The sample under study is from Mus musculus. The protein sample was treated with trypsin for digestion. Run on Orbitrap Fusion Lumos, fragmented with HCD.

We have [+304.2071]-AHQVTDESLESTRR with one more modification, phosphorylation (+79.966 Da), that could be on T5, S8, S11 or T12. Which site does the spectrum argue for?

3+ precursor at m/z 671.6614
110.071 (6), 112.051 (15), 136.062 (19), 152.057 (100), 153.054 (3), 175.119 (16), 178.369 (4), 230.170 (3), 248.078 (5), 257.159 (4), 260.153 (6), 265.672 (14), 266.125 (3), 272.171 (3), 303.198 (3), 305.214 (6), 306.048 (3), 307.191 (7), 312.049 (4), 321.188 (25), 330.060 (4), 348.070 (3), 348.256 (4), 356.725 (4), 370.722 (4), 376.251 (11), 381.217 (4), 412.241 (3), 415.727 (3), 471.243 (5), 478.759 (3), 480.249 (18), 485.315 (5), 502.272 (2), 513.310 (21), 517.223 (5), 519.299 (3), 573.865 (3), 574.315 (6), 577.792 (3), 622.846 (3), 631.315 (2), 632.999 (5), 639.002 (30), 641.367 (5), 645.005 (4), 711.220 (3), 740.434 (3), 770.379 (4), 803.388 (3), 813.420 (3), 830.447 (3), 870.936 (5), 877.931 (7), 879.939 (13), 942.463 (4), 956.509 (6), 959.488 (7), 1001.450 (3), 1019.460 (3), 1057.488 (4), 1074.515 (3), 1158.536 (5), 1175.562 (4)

The modification must be on S8, not on T5, to fit b6²⁺ at 478.759 and b6 at 956.509. For y4²⁺ at 260.153, y6²⁺ at 381.217 and y4 at 519.299, S8 gives a match and placement on S11 gives none. When tested against y4²⁺ at 260.153, y6²⁺ at 381.217 and y4 at 519.299, the placement at S8 holds and the placement at T12 does not. So it is S8: [+304.2071]-AHQVTDES[+79.9663]LESTRR.

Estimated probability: 0.99
Peak assignments: 110.071 = imm. H; 175.119 = y1; 257.159 = b2²⁺; 260.153 = y4²⁺; 266.125 = int. HQ; 305.214 = whole tag; 321.188 = b3²⁺; 348.256 = a1; 370.722 = b4²⁺; 376.251 = b1; 381.217 = y6²⁺; 412.241 = b5-H2O²⁺; 415.727 = y7-H3PO4²⁺; 478.759 = b6²⁺; 480.249 = y8-H3PO4²⁺; 485.315 = a2; 502.272 = y4-NH3; 513.310 = b2; 519.299 = y4; 577.792 = b8-H3PO4²⁺; 631.315 = y5-NH3; 639.002 = precursor-H3PO4³⁺; 641.367 = b3; 740.434 = b4; 770.379 = y13-H3PO4²⁺; 830.447 = y7-H3PO4; 870.936 = b13-H3PO4²⁺; 956.509 = b6; 959.488 = y8-H3PO4; 1074.515 = y9-H3PO4; 1175.562 = y10-H3PO4